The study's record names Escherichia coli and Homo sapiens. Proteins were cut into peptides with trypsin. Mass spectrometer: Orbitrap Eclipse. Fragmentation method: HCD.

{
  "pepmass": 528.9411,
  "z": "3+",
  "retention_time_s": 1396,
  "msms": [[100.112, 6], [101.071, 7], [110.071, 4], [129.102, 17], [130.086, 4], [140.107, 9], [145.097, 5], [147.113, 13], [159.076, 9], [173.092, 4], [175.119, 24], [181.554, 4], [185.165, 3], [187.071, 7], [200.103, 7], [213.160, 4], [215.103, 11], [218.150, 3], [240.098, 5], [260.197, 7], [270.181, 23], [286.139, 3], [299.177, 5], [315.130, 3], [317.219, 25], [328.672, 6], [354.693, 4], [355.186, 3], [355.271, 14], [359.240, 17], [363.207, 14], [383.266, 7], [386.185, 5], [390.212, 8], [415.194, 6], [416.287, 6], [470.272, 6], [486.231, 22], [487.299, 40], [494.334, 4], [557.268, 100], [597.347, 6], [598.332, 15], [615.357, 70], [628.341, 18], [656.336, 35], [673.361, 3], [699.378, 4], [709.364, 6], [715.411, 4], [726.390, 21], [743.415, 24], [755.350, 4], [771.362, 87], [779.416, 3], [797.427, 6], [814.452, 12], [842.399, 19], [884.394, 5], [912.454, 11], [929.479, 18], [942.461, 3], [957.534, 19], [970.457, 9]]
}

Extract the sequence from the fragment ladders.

Converting the precursor at m/z 528.9411 (3+) to neutral mass gives 1583.801 Da.

The y-ion series, read from the C-terminus, with a start of 19.018 (water plus a proton):
y1 175.119: +156.101 = R
y? 359.240: +184.121 = perhaps A + L/I (order unknown)
y? 487.299: +128.059 = Q
y? 615.357: +128.058 = Q
y? 743.415: +128.058 = Q
y? 814.452: +71.037 = A
y? 929.479: +115.027 = D
Mass difference, last y ion to MH+: 655.33 = residues not identified by this step

b series, read from the N-terminus, beginning at a proton (1.007):
b? 415.194: +414.187 = residues not identified by this step
b? 486.231: +71.037 = A
b? 557.268: +71.037 = A
b? 656.336: +99.068 = V
b? 771.362: +115.026 = D
b? 842.399: +71.037 = A
b? 970.457: +128.058 = Q

Partial sequence: [414.187]AAVDAQQQ[184.121]R.

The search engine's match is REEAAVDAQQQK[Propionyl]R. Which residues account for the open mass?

- REE: calculated 414.186, observed 414.187
- K[Propionyl]: calculated 184.121, observed 184.121
The whole peptide comes to 1583.802 Da, against 1583.801 measured.

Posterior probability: 90%
Peaks accounted for: b5 (557.268); b7 (771.362); y4 (615.357); y3 (487.299); b6 (656.336); y5 (743.415); y1 (175.119); b4 (486.231); y5-17 (726.390); b8 (842.399); a6 (628.341); y7 (929.479); y2 (359.240); y4-17 (598.332); y6 (814.452); y7-17 (912.454); int. VD (215.103); int. DA-28 (159.076); b9 (970.457); int. AQ (200.103); int. DA (187.071); immonium Q (101.071); y6-17 (797.427); b3 (415.194); b6(2+) (328.672); y3-17 (470.272); y4-18 (597.347); b7(2+) (386.185); int. AVD (286.139); int. DAQ (315.130); a9 (942.461)